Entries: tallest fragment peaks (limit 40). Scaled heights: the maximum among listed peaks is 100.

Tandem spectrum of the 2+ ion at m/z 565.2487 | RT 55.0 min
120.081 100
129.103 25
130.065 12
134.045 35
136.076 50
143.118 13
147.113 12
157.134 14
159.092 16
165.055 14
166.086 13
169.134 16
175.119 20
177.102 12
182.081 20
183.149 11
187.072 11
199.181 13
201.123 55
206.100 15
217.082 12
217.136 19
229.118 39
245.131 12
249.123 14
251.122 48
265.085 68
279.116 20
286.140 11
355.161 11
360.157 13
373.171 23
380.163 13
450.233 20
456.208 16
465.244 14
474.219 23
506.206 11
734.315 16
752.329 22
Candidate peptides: {"MFTSGIDLMD": 0.99}
Elemental formula: C48H76N10O17S2; Calculated mass: 1128.4831 Da; Precursor mass error: -0.3 ppm; Intensity explained: 42%; Bond coverage: 5 of 9; Protein: Delta(3,5)-Delta(2,4)-dienoyl-CoA isomerase, mitochondrial (Ech1, O35459); Location: 112-121; Protein's organism: Mus musculus; Termini: one end was not made by the enzyme; Residues whose order the peaks leave open: M1-F2, S4-D7
Peak annotations:
134.045,y1
265.085,y2
279.116,b2
380.163,b3
752.329,b7
360.157,y3-H2O
506.206,b5-H2O
734.315,b7-H2O
251.122,a2
286.140,int. GID
373.171,int. SGID
120.081,Imm-F

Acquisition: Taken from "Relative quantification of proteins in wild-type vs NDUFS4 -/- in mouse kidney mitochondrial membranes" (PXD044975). The biological material was derived from Mus musculus. Sample details: material: kidney mitochondrial membranes; genotype: Ndufs4 knockout (-/-); health: Leigh syndrome model; time: age 4-5 weeks. The protein sample was treated with trypsin for digestion. Spectra from Q Exactive HF, fragmentation method HCD.